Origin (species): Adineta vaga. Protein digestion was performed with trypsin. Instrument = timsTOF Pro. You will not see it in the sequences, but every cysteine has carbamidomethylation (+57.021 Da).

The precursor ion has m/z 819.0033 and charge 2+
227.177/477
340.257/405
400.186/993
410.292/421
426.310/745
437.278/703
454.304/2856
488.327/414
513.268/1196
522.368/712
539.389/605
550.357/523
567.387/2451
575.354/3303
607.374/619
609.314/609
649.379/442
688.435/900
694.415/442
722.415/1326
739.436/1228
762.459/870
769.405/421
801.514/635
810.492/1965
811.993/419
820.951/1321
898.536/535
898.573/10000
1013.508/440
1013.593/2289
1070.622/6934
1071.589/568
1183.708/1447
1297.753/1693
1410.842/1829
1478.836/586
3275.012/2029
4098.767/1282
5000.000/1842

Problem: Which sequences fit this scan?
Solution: LLLNLGDPLISLTVR
Confidence in the match: 99%

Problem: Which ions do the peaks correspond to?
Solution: b2 227.177, b3 340.257, int(NLGD) 400.186, a4 426.310, b4-NH3 437.278, b4 454.304, y4 488.327, a5 539.389, b5-NH3 550.357, b5 567.387, y5 575.354, b6-NH3 607.374, y12^2+ 649.379, y6 688.435, b7-NH3 722.415, b7 739.436, y14^2+ 762.459, y7 801.514, precursor-NH3^2+ 810.492, y8 898.573, y9 1013.593, y10 1070.622, y11 1183.708, y12 1297.753, y13 1410.842